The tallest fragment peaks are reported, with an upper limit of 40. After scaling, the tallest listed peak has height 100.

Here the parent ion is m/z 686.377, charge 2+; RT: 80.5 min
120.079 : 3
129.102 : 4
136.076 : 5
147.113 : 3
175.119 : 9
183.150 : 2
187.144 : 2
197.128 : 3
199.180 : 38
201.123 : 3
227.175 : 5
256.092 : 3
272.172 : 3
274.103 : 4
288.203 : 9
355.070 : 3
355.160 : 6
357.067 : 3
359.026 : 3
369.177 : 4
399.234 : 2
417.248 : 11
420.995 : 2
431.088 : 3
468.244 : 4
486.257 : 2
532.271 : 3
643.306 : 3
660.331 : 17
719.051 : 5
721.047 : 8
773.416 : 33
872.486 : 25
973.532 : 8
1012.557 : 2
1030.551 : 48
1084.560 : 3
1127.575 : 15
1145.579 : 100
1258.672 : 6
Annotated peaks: {"175.119": "y1", "199.180": "a2", "201.123": "int TV", "227.175": "b2", "256.092": "int DGT-18", "274.103": "int DGT", "288.203": "y2", "399.234": "y3-18", "417.248": "y3", "532.271": "y4", "643.306": "y5-17", "660.331": "y5", "773.416": "y6", "872.486": "y7", "973.532": "y8", "1030.551": "y9", "1084.560": "b10", "1127.575": "y10-18", "1145.579": "y10", "1258.672": "y11"}
Rank 1: LIDGTVIQDELR 70% / LLDGTVIQDELR 25%
The I/L forms fit the peaks equally well.

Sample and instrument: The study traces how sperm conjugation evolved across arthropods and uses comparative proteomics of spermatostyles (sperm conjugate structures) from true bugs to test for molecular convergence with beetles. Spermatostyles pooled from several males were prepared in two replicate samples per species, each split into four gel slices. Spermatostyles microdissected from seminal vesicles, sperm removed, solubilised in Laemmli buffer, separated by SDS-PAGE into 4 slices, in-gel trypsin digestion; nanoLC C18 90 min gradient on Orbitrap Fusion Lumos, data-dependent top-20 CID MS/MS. Conditions of this sample: organism: Cuerna striata; material: spermatostyles (pooled from several males); extract: SDS-PAGE gel slice, in-gel tryptic digest; fraction: gel slice 3. The protein sample was treated with trypsin for digestion. Acquired on Orbitrap Fusion Lumos.